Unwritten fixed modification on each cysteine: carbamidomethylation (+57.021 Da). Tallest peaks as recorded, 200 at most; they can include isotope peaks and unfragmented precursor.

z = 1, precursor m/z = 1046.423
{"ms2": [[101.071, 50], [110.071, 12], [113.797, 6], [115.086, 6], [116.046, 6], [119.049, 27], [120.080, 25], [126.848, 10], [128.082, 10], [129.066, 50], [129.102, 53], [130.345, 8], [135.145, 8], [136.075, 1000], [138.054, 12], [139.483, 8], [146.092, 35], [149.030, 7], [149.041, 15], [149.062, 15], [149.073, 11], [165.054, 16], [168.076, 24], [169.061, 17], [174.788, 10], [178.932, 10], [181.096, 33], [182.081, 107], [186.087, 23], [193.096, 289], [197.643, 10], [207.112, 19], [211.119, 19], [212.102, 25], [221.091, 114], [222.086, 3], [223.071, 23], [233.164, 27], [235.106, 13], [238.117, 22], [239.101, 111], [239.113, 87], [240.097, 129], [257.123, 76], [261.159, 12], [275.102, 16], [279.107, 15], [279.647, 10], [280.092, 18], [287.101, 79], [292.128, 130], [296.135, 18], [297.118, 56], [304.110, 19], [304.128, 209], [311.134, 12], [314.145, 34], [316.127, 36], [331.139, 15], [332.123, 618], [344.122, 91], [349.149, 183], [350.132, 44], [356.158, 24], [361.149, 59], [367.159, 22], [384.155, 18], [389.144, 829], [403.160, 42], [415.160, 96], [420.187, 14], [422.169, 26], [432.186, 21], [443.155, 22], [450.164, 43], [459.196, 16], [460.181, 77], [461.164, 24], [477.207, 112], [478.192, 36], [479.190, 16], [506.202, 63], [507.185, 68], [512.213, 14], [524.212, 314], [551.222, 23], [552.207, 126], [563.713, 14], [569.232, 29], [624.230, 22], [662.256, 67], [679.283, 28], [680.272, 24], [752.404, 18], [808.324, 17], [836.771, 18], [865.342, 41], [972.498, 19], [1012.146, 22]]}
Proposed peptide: [Gln->pyro-Glu]-QGYGYQQGY [very strong]
Monoisotopic mass: 1045.4141 Da; Share of listed intensity explained: 66%; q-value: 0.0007; Protein match: Heterogeneous nuclear ribonucleoprotein A/B (HNRNPAB, Q99729); Neutral mass: 1045.416 Da; Order taken from the database: Q1-G2
Identified fragments: 182.081 (y1+) | 239.101 (y2+) | 367.159 (y3+) | 169.061 (b2+) | 332.123 (b3+) | 389.144 (b4+) | 552.207 (b5+) | 808.324 (b7+) | 865.342 (b8+) | 221.091 (y2-H2O+) | 349.149 (y3-H2O+) | 477.207 (y4-H2O+) | 478.192 (y4-NH3+) | 662.256 (b6-H2O+) | 304.128 (a3+) | 361.149 (a4+) | 524.212 (a5+) | 186.087 (internal-QG) | 257.123 (internal-QQ) | 292.128 (internal-YQ) | 314.145 (internal-QQG) | 384.155 (internal-YGY) | 420.187 (internal-YQQ) | 512.213 (internal-YGYQ) | 101.071 (immonium Q) | 136.075 (immonium Y)

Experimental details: Conditions of this sample: organism: Homo sapiens infected with Mycobacterium bovis BCG; strain: THP-1; material: macrophage-like cells (PMA-differentiated); treatment: infection with BCG-GFP; extract: HLA class I-bound peptides (W6/32 immunoprecipitation); fraction: pooled even HPLC fractions. Prep note: protease digestion skipped. Acquired on Orbitrap Fusion Lumos.